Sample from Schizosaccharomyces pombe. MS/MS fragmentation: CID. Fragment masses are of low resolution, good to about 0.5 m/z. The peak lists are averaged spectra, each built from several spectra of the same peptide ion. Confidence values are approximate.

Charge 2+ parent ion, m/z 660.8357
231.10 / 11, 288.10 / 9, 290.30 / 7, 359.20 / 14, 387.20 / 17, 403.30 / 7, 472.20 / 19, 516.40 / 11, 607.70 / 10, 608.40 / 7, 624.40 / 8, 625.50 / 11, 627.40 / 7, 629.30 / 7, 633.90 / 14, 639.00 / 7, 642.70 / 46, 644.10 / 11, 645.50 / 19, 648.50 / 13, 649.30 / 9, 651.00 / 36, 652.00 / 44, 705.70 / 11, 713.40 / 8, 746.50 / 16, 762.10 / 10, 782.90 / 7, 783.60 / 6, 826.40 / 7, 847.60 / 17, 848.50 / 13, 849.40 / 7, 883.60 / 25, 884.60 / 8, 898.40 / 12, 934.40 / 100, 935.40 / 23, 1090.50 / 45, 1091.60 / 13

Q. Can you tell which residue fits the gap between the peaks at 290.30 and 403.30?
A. Subtraction gives 113.00, which matches the residue mass of leucine or isoleucine (L/I) (113.08).

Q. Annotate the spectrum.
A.
y8+: 934.40
y10+: 1090.50
prec-H2O++: 652.00
y8+ isotope: 935.40
y5+: 645.50
y7+: 847.60
b4+: 387.20
y6+: 746.50
a4+: 359.20
y10+ isotope: 1091.60
y4+: 516.40
b2+: 231.10
b3+: 288.10
y5-H2O+: 627.40
y2+: 290.30
y3+: 403.30

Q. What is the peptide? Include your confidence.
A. TEGVSTTELLDR
Conf.: 99%

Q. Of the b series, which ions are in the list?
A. b2, b3 and b4.

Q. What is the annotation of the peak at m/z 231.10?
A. The identity of the m/z 231.10 peak is b2+: the first 2 residues (TE), charge 1+.

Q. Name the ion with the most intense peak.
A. At m/z 934.40: y8+, corresponding to the last 8 residues (STTELLDR), charge 1+.